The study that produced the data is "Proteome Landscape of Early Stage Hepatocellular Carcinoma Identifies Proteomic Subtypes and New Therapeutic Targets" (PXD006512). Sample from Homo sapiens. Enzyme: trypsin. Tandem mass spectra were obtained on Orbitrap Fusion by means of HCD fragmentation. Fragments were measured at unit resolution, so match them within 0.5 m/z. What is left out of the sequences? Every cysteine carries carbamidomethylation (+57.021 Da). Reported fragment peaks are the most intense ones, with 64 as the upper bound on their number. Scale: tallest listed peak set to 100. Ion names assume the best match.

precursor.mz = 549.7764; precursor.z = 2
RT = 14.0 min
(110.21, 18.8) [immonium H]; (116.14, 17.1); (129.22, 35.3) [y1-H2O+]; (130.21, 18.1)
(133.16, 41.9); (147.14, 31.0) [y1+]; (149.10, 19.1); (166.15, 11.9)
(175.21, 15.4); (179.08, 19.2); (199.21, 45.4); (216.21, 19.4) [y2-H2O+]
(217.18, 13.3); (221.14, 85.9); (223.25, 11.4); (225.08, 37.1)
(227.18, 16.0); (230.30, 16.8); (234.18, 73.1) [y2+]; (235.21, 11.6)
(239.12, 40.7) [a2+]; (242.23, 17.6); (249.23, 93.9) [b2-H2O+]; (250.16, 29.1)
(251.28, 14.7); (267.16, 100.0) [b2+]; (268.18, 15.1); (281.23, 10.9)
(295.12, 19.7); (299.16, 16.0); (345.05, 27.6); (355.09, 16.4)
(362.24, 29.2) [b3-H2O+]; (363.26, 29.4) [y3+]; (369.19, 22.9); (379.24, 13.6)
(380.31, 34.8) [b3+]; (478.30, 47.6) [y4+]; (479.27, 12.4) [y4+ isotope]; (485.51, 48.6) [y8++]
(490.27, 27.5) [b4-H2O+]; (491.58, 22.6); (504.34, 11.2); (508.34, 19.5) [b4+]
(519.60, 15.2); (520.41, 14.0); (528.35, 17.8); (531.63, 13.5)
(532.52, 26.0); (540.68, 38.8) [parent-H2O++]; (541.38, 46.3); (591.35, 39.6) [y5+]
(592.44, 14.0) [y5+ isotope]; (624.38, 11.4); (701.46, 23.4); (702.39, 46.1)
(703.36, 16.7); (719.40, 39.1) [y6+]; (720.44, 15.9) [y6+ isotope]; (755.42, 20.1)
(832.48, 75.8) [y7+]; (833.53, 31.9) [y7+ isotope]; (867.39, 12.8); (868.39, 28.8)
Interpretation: EHIQLN(+0.98)ESK - 99%
PTMs: deamidation on N6; Elemental formula: C46H75N13O18; Error: +2.7 ppm; Intensity explained: 50%; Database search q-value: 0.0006; Species: Homo sapiens; Precursor neutral mass: 1097.538 Da